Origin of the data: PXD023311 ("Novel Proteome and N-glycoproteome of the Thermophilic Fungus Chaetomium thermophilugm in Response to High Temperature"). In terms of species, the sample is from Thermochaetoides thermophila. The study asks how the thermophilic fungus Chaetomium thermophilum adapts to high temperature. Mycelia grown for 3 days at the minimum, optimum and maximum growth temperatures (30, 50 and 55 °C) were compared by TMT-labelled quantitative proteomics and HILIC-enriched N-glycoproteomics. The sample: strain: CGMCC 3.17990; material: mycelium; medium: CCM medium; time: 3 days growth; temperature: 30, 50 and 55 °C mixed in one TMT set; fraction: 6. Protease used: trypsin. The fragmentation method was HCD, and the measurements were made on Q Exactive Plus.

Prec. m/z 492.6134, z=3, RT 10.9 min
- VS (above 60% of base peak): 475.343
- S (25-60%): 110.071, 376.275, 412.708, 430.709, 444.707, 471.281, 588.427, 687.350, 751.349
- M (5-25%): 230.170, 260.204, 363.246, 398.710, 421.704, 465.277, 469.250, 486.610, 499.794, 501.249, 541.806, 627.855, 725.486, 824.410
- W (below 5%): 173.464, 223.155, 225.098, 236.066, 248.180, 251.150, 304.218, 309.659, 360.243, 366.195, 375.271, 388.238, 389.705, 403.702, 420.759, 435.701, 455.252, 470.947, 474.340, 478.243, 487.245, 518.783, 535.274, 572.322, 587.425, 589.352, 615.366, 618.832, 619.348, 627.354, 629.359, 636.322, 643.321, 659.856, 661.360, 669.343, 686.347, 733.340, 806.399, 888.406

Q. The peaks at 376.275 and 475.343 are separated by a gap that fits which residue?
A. The observed gap, 99.068, agrees with the residue mass of valine (V), 99.068.

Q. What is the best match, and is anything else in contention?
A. [TMT6plex]-GTM[Oxidation]TDHLVK[TMT6plex]
How sure: 99%

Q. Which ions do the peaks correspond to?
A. 376.275 y1, 475.343 y2, 588.427 y3, 725.486 y4, 363.246 y4^2, 420.759 y5^2, 471.281 y6^2, 388.238 b2, 535.274 b3, 636.322 b4, 751.349 b5, 888.406 b6, 444.707 b6^2, 501.249 b7^2, 572.322 b4-64, 687.350 b5-64, 733.340 b5-18, 824.410 b6-64, 435.701 b6-18^2, 360.243 a2, 486.610 precursor-18^3, 223.155 int HL-28, 251.150 int HL, 110.071 Imm-H, 230.170 cleaved tag